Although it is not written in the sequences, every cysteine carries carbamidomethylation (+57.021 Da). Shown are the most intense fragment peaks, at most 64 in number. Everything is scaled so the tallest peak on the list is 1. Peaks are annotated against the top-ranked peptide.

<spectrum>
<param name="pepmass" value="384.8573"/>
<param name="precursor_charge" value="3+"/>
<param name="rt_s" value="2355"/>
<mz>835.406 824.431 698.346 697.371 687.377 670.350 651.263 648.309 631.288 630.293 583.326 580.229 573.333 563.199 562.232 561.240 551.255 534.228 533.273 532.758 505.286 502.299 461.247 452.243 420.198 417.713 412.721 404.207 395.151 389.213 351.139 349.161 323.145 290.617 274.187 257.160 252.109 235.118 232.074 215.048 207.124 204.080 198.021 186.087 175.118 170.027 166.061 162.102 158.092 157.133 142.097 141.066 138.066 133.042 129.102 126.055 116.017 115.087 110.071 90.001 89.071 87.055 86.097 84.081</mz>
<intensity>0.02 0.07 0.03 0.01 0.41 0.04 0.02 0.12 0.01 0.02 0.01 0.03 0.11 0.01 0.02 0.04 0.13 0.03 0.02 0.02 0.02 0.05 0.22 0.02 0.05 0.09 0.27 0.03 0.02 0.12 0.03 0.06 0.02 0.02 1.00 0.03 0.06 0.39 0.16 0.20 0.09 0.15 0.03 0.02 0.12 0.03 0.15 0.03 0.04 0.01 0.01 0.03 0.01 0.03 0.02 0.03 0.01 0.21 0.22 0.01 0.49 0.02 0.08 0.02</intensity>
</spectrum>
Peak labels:
- 175.118: y_1
- 274.187: y_2
- 389.213: y_3
- 502.299: y_4
- 573.333: y_5
- 687.377: y_6
- 824.431: y_7
- 412.721: y_7^2
- 461.247: y_8^2
- 232.074: b_2
- 580.229: b_5
- 290.617: b_5^2
- 651.263: b_6
- 158.092: y_1-NH3
- 257.160: y_2-NH3
- 670.350: y_6-NH3
- 404.207: y_7-NH3^2
- 452.243: y_8-H2O^2
- 563.199: b_5-NH3
- 204.080: a_2
- 186.087: int(NA)
- 207.124: int(PH-CO)
- 235.118: int(PH)
- 252.109: int(HN)
- 323.145: int(HNA)
- 349.161: int(PHN)
- 395.151: int(CPH)
- 420.198: int(PHNA)
- 648.309: int(PHNAID)
- 86.097: imm L/I
- 87.055: imm N
- 110.071: imm H
- 133.042: imm C(cam)
Suggested sequence: ACPHNAIDVR
Confidence in the match: 99%
Modifications: only the fixed ones
Error: -0.4 ppm
Explained intensity: 70%
Backbone bonds with an ion: 8 of 9
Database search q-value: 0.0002
Observed mass: 1151.550 Da

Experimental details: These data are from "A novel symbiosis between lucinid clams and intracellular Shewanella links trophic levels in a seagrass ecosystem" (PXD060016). Metaproteomic study of gill tissue from the lucinid clam Loripes orbiculatus collected in intertidal seagrass meadows at two sites, characterising the sulfur-oxidizing symbiont and a novel intracellular Shewanella symbiont. Twenty specimens (10 per site) were analysed. Gill proteins extracted in SDT buffer and digested with trypsin by FASP; 800 ng of peptides separated on a 75 cm C18 column with a 140 min gradient; Q Exactive HF data-dependent top-15 HCD acquisition. Conditions of this sample: organism: Loripes orbiculatus with symbionts (Candidatus Thiodiazotropha taylori, Shewanella sp.); material: gill tissue; setting: intertidal seagrass sediment. Digestion protease: trypsin. Instrument: Q Exactive HF; fragmentation: HCD.